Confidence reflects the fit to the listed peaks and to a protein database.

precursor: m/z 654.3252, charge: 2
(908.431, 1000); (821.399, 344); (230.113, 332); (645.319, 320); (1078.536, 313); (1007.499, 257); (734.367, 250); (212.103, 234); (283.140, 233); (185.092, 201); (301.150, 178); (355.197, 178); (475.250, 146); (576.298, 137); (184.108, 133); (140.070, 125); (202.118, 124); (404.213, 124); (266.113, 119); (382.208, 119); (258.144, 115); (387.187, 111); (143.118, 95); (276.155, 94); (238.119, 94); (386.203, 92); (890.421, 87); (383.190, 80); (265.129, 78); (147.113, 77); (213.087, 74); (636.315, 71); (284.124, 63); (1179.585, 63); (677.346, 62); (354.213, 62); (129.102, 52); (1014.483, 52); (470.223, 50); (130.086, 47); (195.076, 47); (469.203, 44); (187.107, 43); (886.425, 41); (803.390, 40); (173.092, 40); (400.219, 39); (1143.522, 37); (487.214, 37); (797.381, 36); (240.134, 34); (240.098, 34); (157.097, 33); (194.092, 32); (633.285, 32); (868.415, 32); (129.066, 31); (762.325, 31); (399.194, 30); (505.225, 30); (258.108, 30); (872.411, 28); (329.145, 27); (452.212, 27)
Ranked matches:
1. QTAVSSGTTAQEK: firm
Modified residues: none
Molecular formula: C52H90N16O23
Theoretical neutral mass: 1306.6365 Da
Mass error: -0.5 ppm
Protein's organism: Marchantia polymorpha
Neutral mass: 1306.636 Da
Order taken from the database: none
Fragment matches: 129.102: y1-H2O; 130.086: y1-NH3; 147.113: y1; 173.092: internal-TA; 187.107: internal-VS; 202.118: a2; 212.103: b2-H2O; 213.087: b2-NH3; 230.113: b2; 240.098: internal-QE-H2O; 258.108: internal-QE; 258.144: y2-H2O; 276.155: y2; 283.140: b3-H2O; 284.124: b3-NH3; 301.150: b3; 329.145: internal-AQE; 382.208: b4-H2O; 383.190: b4-NH3; 386.203: y3-H2O; 387.187: y3-NH3; 400.219: b4; 404.213: y3; 470.223: b5-NH3; 475.250: y4; 576.298: y5; 645.319: precursor-H2O 2+; 677.346: y6; 734.367: y7; 803.390: y8-H2O; 821.399: y8; 886.425: b10-H2O; 890.421: y9-H2O; 908.431: y9; 1007.499: y10; 1014.483: b11-H2O; 1078.536: y11; 1143.522: b12-H2O; 1179.585: y12

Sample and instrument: The origin of the sample is Marchantia polymorpha. For digestion, trypsin was used. Spectra were recorded on Orbitrap Exploris 480 using HCD fragmentation.